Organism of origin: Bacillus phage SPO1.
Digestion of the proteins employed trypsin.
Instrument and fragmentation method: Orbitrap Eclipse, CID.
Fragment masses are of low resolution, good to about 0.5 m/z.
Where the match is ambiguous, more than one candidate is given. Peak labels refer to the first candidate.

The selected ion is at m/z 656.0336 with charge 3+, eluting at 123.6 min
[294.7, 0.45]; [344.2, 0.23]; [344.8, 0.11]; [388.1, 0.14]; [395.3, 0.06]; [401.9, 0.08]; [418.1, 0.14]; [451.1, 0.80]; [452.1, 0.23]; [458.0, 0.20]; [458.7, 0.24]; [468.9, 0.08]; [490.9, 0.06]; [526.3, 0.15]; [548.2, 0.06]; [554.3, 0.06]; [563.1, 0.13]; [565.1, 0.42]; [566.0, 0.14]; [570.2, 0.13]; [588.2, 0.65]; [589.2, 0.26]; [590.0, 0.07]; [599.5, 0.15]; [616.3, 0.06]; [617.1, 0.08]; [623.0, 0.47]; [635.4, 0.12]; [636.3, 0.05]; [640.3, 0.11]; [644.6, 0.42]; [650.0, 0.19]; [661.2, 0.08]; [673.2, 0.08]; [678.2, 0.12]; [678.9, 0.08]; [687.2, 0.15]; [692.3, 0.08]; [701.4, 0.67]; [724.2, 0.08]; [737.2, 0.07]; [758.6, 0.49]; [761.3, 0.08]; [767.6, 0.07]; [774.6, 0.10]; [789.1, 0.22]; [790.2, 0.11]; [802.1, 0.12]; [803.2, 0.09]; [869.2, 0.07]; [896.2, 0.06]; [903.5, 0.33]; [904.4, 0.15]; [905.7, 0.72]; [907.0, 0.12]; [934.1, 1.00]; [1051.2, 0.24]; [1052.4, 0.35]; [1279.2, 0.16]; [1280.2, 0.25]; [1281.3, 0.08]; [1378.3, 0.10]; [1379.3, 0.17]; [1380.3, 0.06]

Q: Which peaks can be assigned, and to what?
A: 451.1 = y1 | 588.2 = y2 | 294.7 = y2(2+) | 687.2 = y3 | 802.1 = y4 | 774.6 = y11(2+) | 418.1 = b1 | 661.2 = b4 | 789.1 = b5 | 1051.2 = b7 | 526.3 = b7(2+) | 1279.2 = b9 | 640.3 = b9(2+) | 1378.3 = b10 | 758.6 = b11(2+) | 570.2 = y2-H2O | 737.2 = y10-H2O(2+) | 344.2 = y3(2+) or y6(3+) | 458.0 = y5(2+) or b2-NH3 | 650.0 = precursor-H2O(3+) | 452.1 = y1 13C | 790.2 = b5 13C

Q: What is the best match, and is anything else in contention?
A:
1. (+304.21)-LGGEQFDIDVHK(+304.21) 99%

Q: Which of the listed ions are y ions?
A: y1, y2, y3, y4 and y11.

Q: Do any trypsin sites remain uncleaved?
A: No site was missed.